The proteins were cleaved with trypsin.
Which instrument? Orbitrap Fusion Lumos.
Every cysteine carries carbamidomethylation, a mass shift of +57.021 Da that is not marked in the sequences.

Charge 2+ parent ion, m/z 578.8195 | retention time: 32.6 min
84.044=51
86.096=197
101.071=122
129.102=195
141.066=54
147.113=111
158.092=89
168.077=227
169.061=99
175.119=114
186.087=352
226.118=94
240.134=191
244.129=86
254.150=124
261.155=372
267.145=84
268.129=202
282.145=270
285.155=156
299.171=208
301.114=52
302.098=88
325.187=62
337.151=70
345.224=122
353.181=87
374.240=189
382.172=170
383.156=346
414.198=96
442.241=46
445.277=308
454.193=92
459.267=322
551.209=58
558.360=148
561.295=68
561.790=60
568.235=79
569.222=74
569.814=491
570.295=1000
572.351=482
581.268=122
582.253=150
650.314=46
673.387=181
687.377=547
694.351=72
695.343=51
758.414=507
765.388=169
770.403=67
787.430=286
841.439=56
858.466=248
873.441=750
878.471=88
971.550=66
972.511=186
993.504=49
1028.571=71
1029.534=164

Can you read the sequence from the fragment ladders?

In neutral form, the 2+ precursor at m/z 578.8195 has a mass of 1155.624 Da.

Start at 19.018 (water plus a proton) and follow the y series from the C-terminus:
y1 147.113: +128.095 = K
y2 261.155: +114.042 = N
y3 374.240: +113.085 = L/I
y4 445.277: +71.037 = A
y5 558.360: +113.083 = L/I
y6 673.387: +115.027 = D
y7 787.430: +114.043 = N
y8 858.466: +71.036 = A
y9 971.550: +113.084 = L/I
y10 1028.571: +57.021 = G
Delta mass, final y ion to intact peptide (MH+): 128.06 = Q

b-ion ladder, read starting at the N-terminus, from a single proton (1.007):
b2 186.087: +185.080 = a gap (could be A + N, or G + Q, in either order)
b3 299.171: +113.084 = L/I

Match = QGLANDIALNK, mass (calc.) = 1155.625 Da. The steps do not tell L from I, so the letters chosen there are not shown by the ladders.

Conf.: 0.99
Annotation: prec-H2O(2+) (569.81) | y2 (261.16) | b2 (186.09) | y4 (445.28) | y7 (787.43) | b3-NH3 (282.15) | y8 (858.47) | b2-H2O (168.08) | b3 (299.17) | imm(L/I) (86.10) | y1-H2O (129.10) | y3 (374.24) | y6 (673.39) | b8-H2O (765.39) | b6-NH3 (582.25) | y5 (558.36) | b6-H2O (581.27) | a1 (101.07) | y1 (147.11) | b2-NH3 (169.06) | LAND internal (414.20) | a2 (158.09) | b9-H2O (878.47) | b4-NH3 (353.18) | y2-NH3 (244.13) | b7-H2O (694.35) | y10 (1028.57) | y7-NH3 (770.40) | y9 (971.55) | y8-NH3 (841.44) | AND internal (301.11) | imm(Q-NH3) (84.04) | b10-NH3 (993.50)
Probably co-isolated: QGVDADINGLR, charge 2, m/z 579.30; its peaks: y1 (175.12) | b3 (285.16) | y3 (345.22) | y4 (459.27) | y5 (572.35) | y6 (687.38) | y7 (758.41) | y8 (873.44) | y9 (972.51) | y10 (1029.53)